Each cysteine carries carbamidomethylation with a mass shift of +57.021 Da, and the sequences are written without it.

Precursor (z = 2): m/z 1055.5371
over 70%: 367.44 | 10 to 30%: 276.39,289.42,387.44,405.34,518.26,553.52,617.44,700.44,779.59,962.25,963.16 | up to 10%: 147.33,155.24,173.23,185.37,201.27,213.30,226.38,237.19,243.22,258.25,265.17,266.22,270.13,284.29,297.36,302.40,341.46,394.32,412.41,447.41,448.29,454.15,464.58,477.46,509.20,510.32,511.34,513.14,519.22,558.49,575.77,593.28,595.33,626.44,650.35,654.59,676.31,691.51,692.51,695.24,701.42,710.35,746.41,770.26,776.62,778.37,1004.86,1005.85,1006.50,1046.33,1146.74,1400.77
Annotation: y1 = 147.33, y2-H2O = 258.25, y2 = 276.39, b3 = 284.29, b4 = 341.46, y3-H2O = 387.44, y3 = 405.34, y4 = 518.26, y4 isotope = 519.22, b6 = 553.52, y5 = 617.44, b7 = 650.35, y6 = 746.41, y14 2+ = 779.59, y10 = 1146.74
Interpretation: VSPGPDPGEQTLSVEVLEEK - near certain
Molecular formula: C91H148N22O35 | Theoretical neutral mass: 2109.0477 Da | Bonds covered: 11 of 19 | Neutral mass: 2109.060 Da

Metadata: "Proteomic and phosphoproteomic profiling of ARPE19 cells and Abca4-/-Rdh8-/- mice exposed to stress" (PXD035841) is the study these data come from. Species in the dataset: Homo sapiens and Mus musculus. Recorded for this sample: genotype: Abca4-/-Rdh8-/- double knockout; material: retina. The enzyme used for digestion was trypsin. The instrument in this experiment was Orbitrap Fusion Lumos; ions were fragmented by HCD. MS2 resolution: low (0.5 m/z tolerance).